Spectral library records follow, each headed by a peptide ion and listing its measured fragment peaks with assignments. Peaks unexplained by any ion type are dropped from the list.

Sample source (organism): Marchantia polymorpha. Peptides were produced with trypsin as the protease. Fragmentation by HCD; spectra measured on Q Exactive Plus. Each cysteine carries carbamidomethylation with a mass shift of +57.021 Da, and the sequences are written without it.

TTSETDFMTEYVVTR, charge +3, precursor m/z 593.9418
102.055|26 = imm. E
104.053|43 = imm. M
120.081|74 = imm. F
136.075|68 = imm. Y
175.107|26 = a(2)
175.119|20 = y(1)
185.092|10 = b(2)-H2O
189.086|10 = internal TS
203.102|41 = b(2)
213.086|10 = internal ET-H2O
217.081|18 = internal SE
231.096|16 = internal ET
235.143|21 = internal YV-CO
263.138|11 = internal YV
276.166|22 = y(2)
375.234|60 = y(3)
433.156|10 = internal SETD
474.302|58 = y(4)
635.250|15 = b(6)
637.365|100 = y(5)
764.303|12 = b(7)-H2O
766.409|47 = y(6)
782.317|11 = b(7)
867.454|63 = y(7)
980.486|11 = y(8)-H2O
998.496|10 = y(8)
P(correct): 99%

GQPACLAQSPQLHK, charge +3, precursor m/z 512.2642
110.071|19 = imm. H
129.102|31 = y(1)-H2O
133.043|27 = imm. C(cam)
147.113|24 = y(1)
169.061|100 = b(2)-NH3
186.087|99 = b(2)
284.172|32 = y(2)
329.127|69 = internal PAC
442.215|23 = internal PACL
450.569|20 = y(12)³⁺
591.308|23 = y(10)²⁺
622.368|52 = y(5)
675.353|75 = y(12)²⁺
820.426|18 = y(7)-NH3
837.460|20 = y(7)
908.493|55 = y(8)
1021.581|26 = y(9)
P(correct): 99%

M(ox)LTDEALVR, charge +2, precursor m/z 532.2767
102.055|4 = imm. E
175.118|24 = y(1)
197.128|17 = b(2)-CH4SO
233.131|89 = a(2)
257.160|7 = y(2)-NH3
261.126|31 = b(2)
274.186|9 = y(2)
298.173|4 = b(3)-CH4SO
362.174|5 = b(3)
387.270|9 = y(3)
458.306|21 = y(4)
500.276|25 = parent-CH4SO²⁺
523.270|10 = parent-H2O²⁺
523.764|5 = parent-NH3²⁺
587.349|30 = y(5)
702.375|39 = y(6)
785.411|13 = y(7)-H2O
803.423|100 = y(7)
916.509|13 = y(8)
P(correct): 99%

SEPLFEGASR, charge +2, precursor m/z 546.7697
120.081|4 = imm. F
175.119|7 = y(1)
183.149|61 = internal PL-CO
189.087|36 = a(2)
211.143|42 = internal PL
217.081|25 = b(2)
314.133|7 = b(3)
358.212|6 = internal PLF
390.209|30 = y(4)
438.732|84 = y(8)²⁺
487.253|4 = internal EPLF
519.251|28 = y(5)
666.319|100 = y(6)
779.403|31 = y(7)
876.456|64 = y(8)
P(correct): 99%

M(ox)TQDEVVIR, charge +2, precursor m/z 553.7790
101.071|27 = imm. Q
175.118|58 = y(1)
185.092|13 = b(2)-CH4SO
221.095|31 = a(2)
249.090|34 = b(2)
288.202|36 = y(2)
377.147|9 = b(3)
387.270|60 = y(3)
420.731|14 = y(7)-H2O²⁺
471.255|14 = y(8)-H2O²⁺
486.338|43 = y(4)
521.780|15 = parent-CH4SO²⁺
544.772|24 = parent-H2O²⁺
597.372|9 = y(5)-H2O
615.381|47 = y(5)
730.408|100 = y(6)
840.453|15 = y(7)-H2O
841.440|27 = y(7)-NH3
858.465|85 = y(7)
959.515|27 = y(8)
P(correct): 99%